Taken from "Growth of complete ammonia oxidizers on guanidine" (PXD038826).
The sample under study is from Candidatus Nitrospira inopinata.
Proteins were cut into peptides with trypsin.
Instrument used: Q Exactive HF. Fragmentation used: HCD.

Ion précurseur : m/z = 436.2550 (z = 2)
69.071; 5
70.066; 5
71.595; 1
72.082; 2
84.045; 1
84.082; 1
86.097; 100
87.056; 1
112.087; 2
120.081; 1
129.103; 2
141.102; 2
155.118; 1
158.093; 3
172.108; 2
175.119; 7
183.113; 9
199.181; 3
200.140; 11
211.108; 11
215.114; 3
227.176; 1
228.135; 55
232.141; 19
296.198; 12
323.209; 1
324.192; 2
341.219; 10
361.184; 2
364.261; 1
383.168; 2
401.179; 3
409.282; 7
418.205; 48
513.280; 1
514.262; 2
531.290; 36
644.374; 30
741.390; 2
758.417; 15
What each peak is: imm. E-H2O 84.045, imm. L/I 86.097, imm. N 87.056, imm. R-NH3 112.087, y1-NH3 158.093, y1 175.119, LL-CO internal 199.181, a2 200.140, b2-NH3 211.108, y2-NH3 215.114, LL internal 227.176, b2 228.135, y2 232.141, b3-H2O 323.209, b3-NH3 324.192, b3 341.219, y3 361.184, y4-NH3 401.179, y4 418.205, y5-H2O 513.280, y5-NH3 514.262, y5 531.290, y6 644.374, y7-NH3 741.390, y7 758.417
Ranked matches:
#1 INLLGEGR, confident
Modifications: none; Cleavages seen: 7 of 7; Protein's organism: Candidatus Nitrospira; Observed mass: 870.495 Da